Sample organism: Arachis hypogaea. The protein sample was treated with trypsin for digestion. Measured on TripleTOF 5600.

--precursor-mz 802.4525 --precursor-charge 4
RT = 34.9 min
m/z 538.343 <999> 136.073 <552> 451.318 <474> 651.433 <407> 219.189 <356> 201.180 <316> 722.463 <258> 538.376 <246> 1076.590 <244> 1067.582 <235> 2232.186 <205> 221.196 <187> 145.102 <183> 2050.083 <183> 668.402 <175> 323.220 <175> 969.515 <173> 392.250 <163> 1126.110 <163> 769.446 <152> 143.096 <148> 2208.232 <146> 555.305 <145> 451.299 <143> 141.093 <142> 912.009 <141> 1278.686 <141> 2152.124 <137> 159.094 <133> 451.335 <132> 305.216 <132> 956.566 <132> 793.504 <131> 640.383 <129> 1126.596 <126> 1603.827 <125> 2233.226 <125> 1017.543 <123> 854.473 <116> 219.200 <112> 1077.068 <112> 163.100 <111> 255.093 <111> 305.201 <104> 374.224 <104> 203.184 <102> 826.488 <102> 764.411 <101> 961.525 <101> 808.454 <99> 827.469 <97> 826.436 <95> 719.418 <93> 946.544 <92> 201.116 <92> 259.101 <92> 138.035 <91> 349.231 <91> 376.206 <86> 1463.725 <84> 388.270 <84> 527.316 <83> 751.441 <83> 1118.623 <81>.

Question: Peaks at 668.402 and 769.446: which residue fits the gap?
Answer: A difference of 101.044 is observed; it matches threonine (T), residue mass 101.048.

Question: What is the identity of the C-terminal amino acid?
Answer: K (lysine).

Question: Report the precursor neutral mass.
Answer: (m/z − 1.00728) × 4 = 3205.781 Da.

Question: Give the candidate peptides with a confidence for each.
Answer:
1) (+304.21)-SYITGYQASK(+304.21)DDLTVYAALSK(+304.21) (99%)

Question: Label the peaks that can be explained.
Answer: 136.073 imm Y, 392.250 b1, 451.318 y1, 527.316 a2, 538.343 y2, 555.305 b2, 651.433 y3, 668.402 b3, 722.463 y4, 751.441 b4-H2O, 769.446 b4, 793.504 y5, 808.454 b5-H2O, 854.473 b10++, 912.009 b11++, 956.566 y6, 969.515 b12++, 1017.543 b13-NH3++, 1067.582 b14-H2O++, 1076.590 b14++, 1126.110 b15++, 1278.686 b18++, 2152.124 b14, 2233.226 b15-H2O

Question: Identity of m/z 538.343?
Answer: Identity of m/z 538.343: y2 - the last 2 residues (SK), charge 1+.

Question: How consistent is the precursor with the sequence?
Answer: Referenced to the computed m/z of 802.4482, the error is +5.3 ppm.

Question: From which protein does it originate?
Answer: OCEL domain-containing protein (Ahy_A09g046317, A0A445BPG3), residues 1972 to 1992 (not unique: other genes encoding it, 2).

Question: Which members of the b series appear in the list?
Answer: b1, b2, b3, b4, b10, b11, b12, b14, b15 and b18.